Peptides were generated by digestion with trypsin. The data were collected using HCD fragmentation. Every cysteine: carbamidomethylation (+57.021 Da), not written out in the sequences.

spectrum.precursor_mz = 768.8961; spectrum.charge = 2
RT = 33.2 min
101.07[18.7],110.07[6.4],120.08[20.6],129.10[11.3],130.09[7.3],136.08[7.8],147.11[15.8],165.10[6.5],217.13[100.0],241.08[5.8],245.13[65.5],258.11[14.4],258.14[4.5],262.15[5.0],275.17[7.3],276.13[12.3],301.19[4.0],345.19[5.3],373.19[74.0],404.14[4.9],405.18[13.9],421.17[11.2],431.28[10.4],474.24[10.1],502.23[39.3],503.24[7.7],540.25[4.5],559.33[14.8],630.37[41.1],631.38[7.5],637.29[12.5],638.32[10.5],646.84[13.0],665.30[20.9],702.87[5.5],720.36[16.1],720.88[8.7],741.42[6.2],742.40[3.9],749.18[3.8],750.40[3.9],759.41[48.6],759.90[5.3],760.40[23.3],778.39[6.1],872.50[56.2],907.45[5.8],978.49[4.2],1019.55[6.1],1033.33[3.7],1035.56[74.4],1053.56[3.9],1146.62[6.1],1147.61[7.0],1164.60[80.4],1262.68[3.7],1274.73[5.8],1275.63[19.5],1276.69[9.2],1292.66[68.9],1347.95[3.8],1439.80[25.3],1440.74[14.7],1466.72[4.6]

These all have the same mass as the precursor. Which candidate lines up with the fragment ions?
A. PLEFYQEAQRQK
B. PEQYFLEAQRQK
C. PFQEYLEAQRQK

Result: C, PFQEYLEAQRQK. Number of matched b and y ions: 8 for A, 11 for B and 17 for C.

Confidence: 99%
Matched peaks: y1 147.11, y2 275.17, y3 431.28, y4 559.33, y5 630.37, y6 759.41, y7 872.50, y8 1035.56, y9 1164.60, y10 1292.66, y10++ 646.84, y11++ 720.36, b2 245.13, b3 373.19, b4 502.23, b5 665.30, b6 778.39, y1-H2O 129.10, y1-NH3 130.09, y2-NH3 258.14, y10-NH3 1275.63, y10-NH3++ 638.32, a2 217.13, a3 345.19, int(QE) 258.11, int(FQ) 276.13, int(FQE) 405.18, int(QEY) 421.17, immonium Q 101.07, immonium F 120.08, immonium Y 136.08